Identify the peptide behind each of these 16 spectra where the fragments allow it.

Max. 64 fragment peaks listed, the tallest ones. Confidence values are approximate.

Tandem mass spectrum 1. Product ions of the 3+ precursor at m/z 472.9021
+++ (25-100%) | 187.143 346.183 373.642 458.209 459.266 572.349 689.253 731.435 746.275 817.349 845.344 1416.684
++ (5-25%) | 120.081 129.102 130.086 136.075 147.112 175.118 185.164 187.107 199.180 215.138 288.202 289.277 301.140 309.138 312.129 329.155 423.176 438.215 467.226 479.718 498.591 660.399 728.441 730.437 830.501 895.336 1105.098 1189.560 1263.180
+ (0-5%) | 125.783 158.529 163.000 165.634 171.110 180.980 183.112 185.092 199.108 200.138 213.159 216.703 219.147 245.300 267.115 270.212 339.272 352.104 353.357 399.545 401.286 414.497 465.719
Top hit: NLPNPDGVLINGR and a calcium ion in place of two protons (+37.947 Da), position not fixed by the fragments (prob. 90%)
Fragment ions: y1 = 175.12; y3 = 346.18; y4 = 459.27; y5 = 572.35; y7 = 728.44; y11 = 1189.56; b6 = 689.25; b7 = 746.28; b8 = 845.34; y3-NH3 = 329.16; a2 = 200.14; a8 = 817.35; parent-NH3^3+ = 467.23; parent = 1416.68

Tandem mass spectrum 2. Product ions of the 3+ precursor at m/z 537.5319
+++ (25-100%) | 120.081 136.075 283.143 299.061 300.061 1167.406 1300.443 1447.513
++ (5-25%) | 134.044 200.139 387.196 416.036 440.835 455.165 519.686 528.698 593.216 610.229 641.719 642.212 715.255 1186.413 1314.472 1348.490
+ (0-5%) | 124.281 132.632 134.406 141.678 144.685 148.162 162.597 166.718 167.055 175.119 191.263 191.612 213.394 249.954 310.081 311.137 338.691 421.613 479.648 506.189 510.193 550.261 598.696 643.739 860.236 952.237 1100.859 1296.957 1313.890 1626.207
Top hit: no confident match

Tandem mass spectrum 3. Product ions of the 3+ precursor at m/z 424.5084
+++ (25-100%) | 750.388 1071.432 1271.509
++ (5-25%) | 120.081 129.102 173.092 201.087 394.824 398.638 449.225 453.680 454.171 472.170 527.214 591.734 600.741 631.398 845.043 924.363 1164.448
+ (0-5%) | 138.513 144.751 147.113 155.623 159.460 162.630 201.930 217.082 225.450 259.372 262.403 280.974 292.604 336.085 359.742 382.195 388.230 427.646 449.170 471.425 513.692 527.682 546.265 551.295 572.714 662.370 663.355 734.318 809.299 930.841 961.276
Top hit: AEFPEPSEEAK with a calcium ion in place of two protons (+37.947 Da); the site is not settled (prob. 30%)
Fragment ions: y1 = 147.11; y8 = 924.36; y9 = 1071.43; y10^2+ = 600.74; b2 = 201.09; y1-H2O = 129.10; y7-H2O = 809.30; y8-H2O^2+ = 453.68; y8-NH3^2+ = 454.17; y9-H2O^2+ = 527.21; y10-H2O^2+ = 591.73; a2 = 173.09; parent = 1271.51; imm. F = 120.08

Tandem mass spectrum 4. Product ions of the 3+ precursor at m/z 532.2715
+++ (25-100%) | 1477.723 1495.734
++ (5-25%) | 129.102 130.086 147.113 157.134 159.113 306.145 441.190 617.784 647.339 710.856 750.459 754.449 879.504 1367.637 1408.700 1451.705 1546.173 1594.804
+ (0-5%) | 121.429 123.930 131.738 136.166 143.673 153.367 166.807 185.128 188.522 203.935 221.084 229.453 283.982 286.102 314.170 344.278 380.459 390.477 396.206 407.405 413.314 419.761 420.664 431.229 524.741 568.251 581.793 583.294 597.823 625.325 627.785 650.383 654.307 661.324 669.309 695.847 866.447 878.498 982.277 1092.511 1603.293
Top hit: unknown

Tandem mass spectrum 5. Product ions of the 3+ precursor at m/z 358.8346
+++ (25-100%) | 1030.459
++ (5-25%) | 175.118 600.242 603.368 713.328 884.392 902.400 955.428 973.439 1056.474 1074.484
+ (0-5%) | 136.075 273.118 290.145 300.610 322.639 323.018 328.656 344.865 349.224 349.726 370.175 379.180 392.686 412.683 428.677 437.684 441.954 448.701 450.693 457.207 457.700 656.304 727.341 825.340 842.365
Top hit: TAYGAGIIDR with a calcium ion in place of two protons (+37.947 Da); the site is not settled (prob. 40%)
Fragment ions: y1 = 175.12; y7^2+ = 370.18; y8 = 902.40; y9 = 973.44; y8-H2O = 884.39; y9-H2O = 955.43; parent = 1074.48; imm. Y = 136.08

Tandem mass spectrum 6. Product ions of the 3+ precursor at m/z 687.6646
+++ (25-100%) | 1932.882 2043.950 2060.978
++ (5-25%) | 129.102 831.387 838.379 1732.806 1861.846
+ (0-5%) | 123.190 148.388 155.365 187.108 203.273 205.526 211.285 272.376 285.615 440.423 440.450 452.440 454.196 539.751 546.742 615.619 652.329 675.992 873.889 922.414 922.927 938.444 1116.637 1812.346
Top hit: KAEAGGDELLGLPLESQQPA with a calcium ion in place of two protons (+37.947 Da) (unlocalised) (prob. 35%)
Fragment ions: y2 = 187.11; y17 = 1732.81; y18 = 1861.85; y19 = 1932.88; parent = 2060.98

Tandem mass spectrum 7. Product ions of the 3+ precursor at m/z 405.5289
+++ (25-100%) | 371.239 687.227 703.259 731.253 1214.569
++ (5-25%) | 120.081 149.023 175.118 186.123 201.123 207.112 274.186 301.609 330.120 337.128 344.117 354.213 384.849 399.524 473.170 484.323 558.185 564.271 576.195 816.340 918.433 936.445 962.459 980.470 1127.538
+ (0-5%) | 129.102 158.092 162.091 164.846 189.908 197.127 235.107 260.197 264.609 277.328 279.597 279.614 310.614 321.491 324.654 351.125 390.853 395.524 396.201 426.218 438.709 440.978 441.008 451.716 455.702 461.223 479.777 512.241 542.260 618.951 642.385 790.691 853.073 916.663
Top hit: SFEVTELPVR + a calcium ion in place of two protons (+37.947 Da) (site open) (prob. 90%)
Fragment ions: y1 = 175.12; y2 = 274.19; y3 = 371.24; y3^2+ = 186.12; y4 = 484.32; y7^2+ = 426.22; y8 = 980.47; y9 = 1127.54; b2 = 235.11; b5 = 564.27; b6 = 731.25; y1-NH3 = 158.09; y3-NH3 = 354.21; y8-H2O = 962.46; a2 = 207.11; a6 = 703.26; parent-H2O^3+ = 399.52; parent = 1214.57; PV internal = 197.13; VT internal = 201.12; imm. F = 120.08

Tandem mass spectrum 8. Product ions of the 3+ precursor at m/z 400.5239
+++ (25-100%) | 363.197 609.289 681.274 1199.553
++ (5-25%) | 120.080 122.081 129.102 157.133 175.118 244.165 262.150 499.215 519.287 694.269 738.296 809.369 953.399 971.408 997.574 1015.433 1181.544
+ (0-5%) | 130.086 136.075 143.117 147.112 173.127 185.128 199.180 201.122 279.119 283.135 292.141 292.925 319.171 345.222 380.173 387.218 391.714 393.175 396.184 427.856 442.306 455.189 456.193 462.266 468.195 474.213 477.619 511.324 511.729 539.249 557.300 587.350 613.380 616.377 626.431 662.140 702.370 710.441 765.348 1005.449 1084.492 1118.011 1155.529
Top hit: AITELDGVTSR plus a calcium ion in place of two protons (+37.947 Da), site not determined (prob. 90%)
Protein match: Coatomer subunit gamma (At4g34450, Q0WW26)
Location: 278-288
Fragment ions: y1 = 175.12; y2 = 262.15; y3 = 363.20; y4 = 462.27; y5 = 519.29; y7^2+ = 393.18; y9 = 1015.43; b2 = 185.13; b6 = 681.27; b7 = 738.30; y9-H2O^2+ = 499.22; a2 = 157.13; parent = 1199.55

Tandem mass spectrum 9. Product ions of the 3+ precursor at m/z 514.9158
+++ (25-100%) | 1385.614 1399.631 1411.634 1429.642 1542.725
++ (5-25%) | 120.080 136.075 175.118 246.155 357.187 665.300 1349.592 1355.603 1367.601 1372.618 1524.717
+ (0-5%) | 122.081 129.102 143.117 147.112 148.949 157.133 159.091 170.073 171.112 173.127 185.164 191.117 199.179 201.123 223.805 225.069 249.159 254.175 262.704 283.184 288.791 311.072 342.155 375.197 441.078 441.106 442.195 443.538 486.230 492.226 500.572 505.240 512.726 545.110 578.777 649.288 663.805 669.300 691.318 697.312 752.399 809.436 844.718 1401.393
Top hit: IGSEISSLTLEEAR with a calcium ion in place of two protons (+37.947 Da); the site is not settled (prob. 35%)
Fragment ions: y1 = 175.12; y2 = 246.16; y3 = 375.20; y10^2+ = 578.78; y12 = 1372.62; y13 = 1429.64; b2 = 171.11; y3-H2O = 357.19; y12-NH3 = 1355.60; y13-H2O = 1411.63; a2 = 143.12; parent = 1542.73

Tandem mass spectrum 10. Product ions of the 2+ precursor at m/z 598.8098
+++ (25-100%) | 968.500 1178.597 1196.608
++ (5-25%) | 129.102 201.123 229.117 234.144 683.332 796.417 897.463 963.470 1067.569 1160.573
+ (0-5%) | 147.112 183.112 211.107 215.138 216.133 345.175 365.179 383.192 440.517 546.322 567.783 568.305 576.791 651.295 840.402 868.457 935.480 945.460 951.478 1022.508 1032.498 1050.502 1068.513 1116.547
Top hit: EVATLDALQSK, carrying a sodium ion in place of a proton (+21.982 Da) at an undetermined site (prob. 90%)
Fragment ions: y1 = 147.11; y2 = 234.14; y5 = 546.32; y6 = 683.33; y7 = 796.42; y8 = 897.46; y9 = 968.50; y10 = 1067.57; b2 = 229.12; b6 = 651.30; b9 = 963.47; b10 = 1050.50; y1-H2O = 129.10; y2-H2O = 216.13; y3-NH3 = 345.18; y9-NH3 = 951.48; b2-H2O = 211.11; b4-H2O = 383.19; b9-H2O = 945.46; b10-H2O = 1032.50; a2 = 201.12; a9 = 935.48; a10 = 1022.51; parent = 1196.61; TL internal = 215.14

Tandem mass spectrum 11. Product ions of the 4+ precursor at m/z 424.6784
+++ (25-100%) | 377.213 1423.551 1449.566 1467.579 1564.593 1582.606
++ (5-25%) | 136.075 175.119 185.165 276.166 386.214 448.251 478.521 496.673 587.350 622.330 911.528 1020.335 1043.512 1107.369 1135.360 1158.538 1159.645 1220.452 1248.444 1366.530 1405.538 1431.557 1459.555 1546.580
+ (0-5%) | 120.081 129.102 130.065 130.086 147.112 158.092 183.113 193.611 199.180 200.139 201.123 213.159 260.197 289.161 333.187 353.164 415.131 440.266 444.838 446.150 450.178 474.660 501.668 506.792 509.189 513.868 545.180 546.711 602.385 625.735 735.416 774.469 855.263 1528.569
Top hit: LDTGNYSWGSEATTR with a calcium ion in place of two protons (+37.947 Da) (unlocalised) (prob. 90%)
Protein match: Small ribosomal subunit protein eS8z (RPS8A, Q93VG5)
Location: 61-75
Fragment ions: y1 = 175.12; y2 = 276.17; y3 = 377.21; y4 = 448.25; y12 = 1366.53; y13 = 1467.58; y14 = 1582.61; b11 = 1248.44; y1-NH3 = 158.09; y13-H2O = 1449.57; y14-H2O = 1564.59; a2 = 201.12; a11 = 1220.45; imm. Y = 136.08

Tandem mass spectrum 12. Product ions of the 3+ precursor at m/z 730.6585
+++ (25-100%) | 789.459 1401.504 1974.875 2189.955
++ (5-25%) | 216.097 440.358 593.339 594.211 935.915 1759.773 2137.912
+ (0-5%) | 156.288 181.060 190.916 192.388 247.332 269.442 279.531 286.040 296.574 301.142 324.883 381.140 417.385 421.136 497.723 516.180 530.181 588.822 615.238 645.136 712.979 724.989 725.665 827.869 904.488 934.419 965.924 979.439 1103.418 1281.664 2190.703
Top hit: SQSQSTSDAEAGVDPVGFLTR, carrying a calcium ion in place of two protons (+37.947 Da) at an undetermined site (prob. 40%)
Fragment ions: y5 = 593.34; y7 = 789.46; y8 = 904.49; y17 = 1759.77; y19 = 1974.88; b2 = 216.10; b14 = 1401.50; y16-H2O^2+ = 827.87; y18-NH3^2+ = 935.92; parent = 2189.96

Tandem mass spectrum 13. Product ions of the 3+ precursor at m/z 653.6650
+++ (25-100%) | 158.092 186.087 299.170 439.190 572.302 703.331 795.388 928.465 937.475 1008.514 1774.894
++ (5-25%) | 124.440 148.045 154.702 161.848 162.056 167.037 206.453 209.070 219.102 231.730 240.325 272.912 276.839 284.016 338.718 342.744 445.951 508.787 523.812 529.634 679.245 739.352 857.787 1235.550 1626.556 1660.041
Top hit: NALAIAVATEYTFPQAEK with a sodium ion in place of a proton (+21.982 Da); the site is not settled (prob. 40%)
Fragment ions: y5 = 572.30; y10 = 1235.55; y12^2+ = 703.33; y14^2+ = 795.39; b2 = 186.09; b3 = 299.17; a2 = 158.09

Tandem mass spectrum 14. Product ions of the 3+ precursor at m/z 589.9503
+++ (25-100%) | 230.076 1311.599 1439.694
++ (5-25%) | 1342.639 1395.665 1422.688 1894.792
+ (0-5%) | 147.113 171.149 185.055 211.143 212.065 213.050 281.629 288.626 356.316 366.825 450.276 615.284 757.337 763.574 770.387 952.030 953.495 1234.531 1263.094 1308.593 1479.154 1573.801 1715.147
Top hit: DNVPLIDVTQHGFFK plus a calcium ion in place of two protons (+37.947 Da), site not determined (prob. 40%)
Fragment ions: y1 = 147.11; y10^2+ = 615.28; y11 = 1342.64; y12 = 1439.69; b2 = 230.08; b2-H2O = 212.07; b2-NH3 = 213.05; PL internal = 211.14

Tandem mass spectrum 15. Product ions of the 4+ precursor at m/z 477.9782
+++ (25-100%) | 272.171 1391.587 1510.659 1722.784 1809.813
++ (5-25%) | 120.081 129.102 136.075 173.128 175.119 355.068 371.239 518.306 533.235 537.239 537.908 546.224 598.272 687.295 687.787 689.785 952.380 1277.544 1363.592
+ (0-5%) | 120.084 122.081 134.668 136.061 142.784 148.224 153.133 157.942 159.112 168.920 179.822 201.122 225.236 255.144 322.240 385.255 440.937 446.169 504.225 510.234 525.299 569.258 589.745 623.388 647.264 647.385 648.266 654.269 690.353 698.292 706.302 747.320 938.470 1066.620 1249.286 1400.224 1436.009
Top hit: VSLYQDAHIPDNFVPR with a calcium ion in place of two protons (+37.947 Da) (unlocalised) (prob. 90%)
Fragment ions: y1 = 175.12; y2 = 272.17; y3 = 371.24; y4 = 518.31; y13^3+ = 537.24; y14 = 1722.78; y15 = 1809.81; b8 = 952.38; b9^2+ = 533.24; b11 = 1277.54; b12 = 1391.59; y2-NH3 = 255.14; b12-H2O^2+ = 687.30; b12-NH3^2+ = 687.79; a2 = 159.11; a12 = 1363.59; SL-CO internal = 173.13; SL internal = 201.12; imm. F = 120.08; imm. Y = 136.08

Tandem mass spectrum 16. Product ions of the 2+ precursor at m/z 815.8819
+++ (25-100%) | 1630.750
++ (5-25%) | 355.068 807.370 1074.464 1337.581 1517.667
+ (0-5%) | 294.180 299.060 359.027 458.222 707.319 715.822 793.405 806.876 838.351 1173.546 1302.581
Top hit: ISQEVSGDALGEEFK + a sodium ion in place of a proton (+21.982 Da) (site open) (prob. 70%) / LSQEVSGDALGEEFK with a sodium ion in place of a proton (+21.982 Da); the site is not settled (prob. 20%)
Fragment ions, taking the likeliest candidate: y2 = 294.18; y7 = 793.41; y10 = 1074.46; y11 = 1173.55; y12 = 1302.58; y13^2+ = 715.82; y14 = 1517.67; b4 = 458.22; b8 = 838.35; b13 = 1337.58; parent-H2O^2+ = 806.88; parent-NH3^2+ = 807.37; parent = 1630.75

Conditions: Species of origin: Arabidopsis thaliana. The sample was digested using trypsin. Tandem mass spectra were obtained on Q Exactive. Processing: isotope clusters collapsed and converted to charge 1; other peaks left as measured.